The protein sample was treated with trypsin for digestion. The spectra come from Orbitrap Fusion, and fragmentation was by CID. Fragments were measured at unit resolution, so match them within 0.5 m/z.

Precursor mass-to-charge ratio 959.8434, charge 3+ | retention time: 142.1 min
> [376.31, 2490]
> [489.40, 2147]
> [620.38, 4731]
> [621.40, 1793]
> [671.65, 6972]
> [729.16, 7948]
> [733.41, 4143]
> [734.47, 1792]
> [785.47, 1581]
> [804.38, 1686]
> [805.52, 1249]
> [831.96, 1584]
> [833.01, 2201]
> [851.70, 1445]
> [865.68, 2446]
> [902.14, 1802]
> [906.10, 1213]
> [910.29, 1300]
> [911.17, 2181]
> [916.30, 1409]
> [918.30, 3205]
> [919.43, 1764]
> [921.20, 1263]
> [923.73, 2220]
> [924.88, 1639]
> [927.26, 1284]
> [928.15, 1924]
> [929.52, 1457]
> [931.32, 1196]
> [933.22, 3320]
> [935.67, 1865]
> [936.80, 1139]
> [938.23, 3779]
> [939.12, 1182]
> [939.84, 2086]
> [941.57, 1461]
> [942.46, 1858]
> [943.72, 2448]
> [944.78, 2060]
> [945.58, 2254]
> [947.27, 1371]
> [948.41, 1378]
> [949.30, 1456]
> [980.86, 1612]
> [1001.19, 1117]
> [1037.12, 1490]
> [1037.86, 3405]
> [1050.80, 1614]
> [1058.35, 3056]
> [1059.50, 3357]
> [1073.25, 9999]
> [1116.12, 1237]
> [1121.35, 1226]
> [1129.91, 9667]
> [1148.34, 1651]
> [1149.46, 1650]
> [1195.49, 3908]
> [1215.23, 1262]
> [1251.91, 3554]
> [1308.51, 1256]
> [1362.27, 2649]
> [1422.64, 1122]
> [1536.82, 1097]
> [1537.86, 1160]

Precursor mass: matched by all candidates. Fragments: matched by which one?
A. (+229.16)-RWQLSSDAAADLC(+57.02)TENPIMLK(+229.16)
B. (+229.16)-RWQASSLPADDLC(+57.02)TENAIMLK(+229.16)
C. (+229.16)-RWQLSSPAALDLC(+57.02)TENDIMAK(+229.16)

Result: B, (+229.16)-RWQASSLPADDLC(+57.02)TENAIMLK(+229.16).

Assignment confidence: 0.99
Ions assigned: 376.31 -> y1, 489.40 -> y2, 620.38 -> y3, 621.40 -> y3 13C, 671.65 -> b10^2, 729.16 -> b11^2, 733.41 -> y4, 734.47 -> y4 13C, 785.47 -> b12^2, 804.38 -> y5, 865.68 -> b13^2, 916.30 -> b14^2, 918.30 -> y6, 919.43 -> y6 13C, 945.58 -> b6, 980.86 -> b15^2, 1037.86 -> b16^2, 1058.35 -> b7, 1073.25 -> b17^2, 1129.91 -> b18^2, 1195.49 -> b19^2, 1251.91 -> b20^2, 1308.51 -> y9, 1536.82 -> y11, 1537.86 -> y11 13C